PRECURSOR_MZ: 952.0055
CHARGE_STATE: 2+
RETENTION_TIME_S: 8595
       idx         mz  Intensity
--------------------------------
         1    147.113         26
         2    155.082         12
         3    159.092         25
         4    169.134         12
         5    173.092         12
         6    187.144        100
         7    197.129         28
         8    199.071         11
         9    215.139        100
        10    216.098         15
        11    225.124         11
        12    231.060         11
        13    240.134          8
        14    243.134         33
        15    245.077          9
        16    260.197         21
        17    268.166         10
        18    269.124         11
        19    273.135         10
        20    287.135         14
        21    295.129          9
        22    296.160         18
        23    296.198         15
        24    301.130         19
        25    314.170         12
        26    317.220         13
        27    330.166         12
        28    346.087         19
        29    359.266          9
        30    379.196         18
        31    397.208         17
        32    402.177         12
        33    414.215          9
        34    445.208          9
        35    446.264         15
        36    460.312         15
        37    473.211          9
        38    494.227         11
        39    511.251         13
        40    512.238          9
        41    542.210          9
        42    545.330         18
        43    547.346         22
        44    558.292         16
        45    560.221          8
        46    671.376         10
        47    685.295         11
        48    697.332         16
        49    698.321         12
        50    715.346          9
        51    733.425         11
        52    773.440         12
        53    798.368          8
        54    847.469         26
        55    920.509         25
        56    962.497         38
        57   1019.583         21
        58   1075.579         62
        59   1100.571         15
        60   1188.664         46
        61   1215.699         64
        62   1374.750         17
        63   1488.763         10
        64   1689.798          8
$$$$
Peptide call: EIATNWIIDNWSTVLK
Reliability: 0.99
Other possibilities: -
Mods: none | Mass error: +4.1 ppm | Backbone bonds with an ion: 13 of 15 | Protein: Aminopeptidase-like protein AC3.5 (AC3.5, Q17405) | Measured neutral mass: 1901.996 Da
Ions assigned: 147.113 (y1), 155.082 (int AT-H2O), 159.092 (imm(W)), 173.092 (int AT), 215.139 (a2), 216.098 (int TN), 225.124 (b2-H2O), 243.134 (b2), 260.197 (y2), 269.124 (int ATN-H2O), 273.135 (int NW-CO), 287.135 (int ATN), 296.160 (b3-H2O), 301.130 (int NW), 314.170 (b3), 359.266 (y3), 397.208 (b4-H2O), 402.177 (int TNW), 414.215 (int NWI), 460.312 (y4), 511.251 (b5-H2O), 512.238 (b5-NH3), 547.346 (y5), 697.332 (b6-H2O), 698.321 (b6-NH3), 715.346 (b6), 733.425 (y6), 847.469 (y7), 962.497 (y8), 1075.579 (y9), 1188.664 (y10), 1374.750 (y11)
Looks chimeric with: TLDDDEPVVFDIVEGLK (2+), giving 317.220 (y3), 330.166 (b3), 446.264 (y4), 545.330 (y5), 560.221 (b5), 773.440 (y7), 920.509 (y8), 1019.583 (y9), 1215.699 (y11)

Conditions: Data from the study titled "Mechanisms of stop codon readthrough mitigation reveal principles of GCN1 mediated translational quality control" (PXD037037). Species listed for the study: Caenorhabditis elegans and Homo sapiens. Protease for the digest: trypsin. The spectra come from Q Exactive HF, and fragmentation was by HCD.